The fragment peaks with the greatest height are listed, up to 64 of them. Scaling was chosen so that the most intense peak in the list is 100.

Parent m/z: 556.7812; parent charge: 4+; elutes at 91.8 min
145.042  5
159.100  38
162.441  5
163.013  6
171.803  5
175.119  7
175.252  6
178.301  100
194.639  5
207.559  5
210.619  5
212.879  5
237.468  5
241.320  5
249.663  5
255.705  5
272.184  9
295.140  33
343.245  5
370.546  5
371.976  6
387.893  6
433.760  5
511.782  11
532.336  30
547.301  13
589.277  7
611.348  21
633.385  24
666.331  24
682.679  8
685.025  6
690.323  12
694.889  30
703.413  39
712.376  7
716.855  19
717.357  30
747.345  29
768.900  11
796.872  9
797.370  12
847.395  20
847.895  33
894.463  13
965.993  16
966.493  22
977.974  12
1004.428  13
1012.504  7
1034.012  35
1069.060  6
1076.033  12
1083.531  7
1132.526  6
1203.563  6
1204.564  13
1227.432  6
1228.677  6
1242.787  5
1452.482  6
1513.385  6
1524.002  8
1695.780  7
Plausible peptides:
1) YNFFTGC(+57.02)PKAKTC(+57.02)TFILR | secure, 99%
Elemental formula: C102H154N26O26S2
Error: -0.5 ppm
Intensity explained: 55%
Cleavages seen: 13 of 17
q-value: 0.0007
Neutral mass: 2223.096 Da
Matched peaks: {"175.119": "y1", "159.100": "z1", "272.184": "z2", "532.336": "z4", "633.385": "z5", "894.463": "z7", "511.782": "z8^2+", "547.301": "z9^2+", "611.348": "z10^2+", "965.993": "z16^2+", "295.140": "c2", "589.277": "c4", "690.323": "c5", "747.345": "c6", "1004.428": "c8", "1132.526": "c9", "1203.563": "c10", "666.331": "c11^2+", "716.855": "c12^2+", "796.872": "c13^2+", "847.395": "c14^2+", "1034.012": "c17^2+", "717.357": "c12^2+ 13C", "797.370": "c13^2+ 13C", "847.895": "c14^2+ 13C", "966.493": "z16^2+ 13C"}

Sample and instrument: The sample was prepared from Homo sapiens. The study develops sample preparation that preserves labile ester-linked modifications to detect aspartate/glutamate mono-ADP-ribosylation by PARP1 and its removal by PARG. These runs are mono-ADP-ribose peptide enrichments (AbD43647 antibody) from H2O2-treated HPF1 knockout U2OS cells, prepared as whole cell lysate or nuclear soluble fraction and acquired with HCD- or ETD-based methods. Cleaved with trypsin. Acquisition details: instrument Orbitrap Fusion Lumos, fragmentation ETD.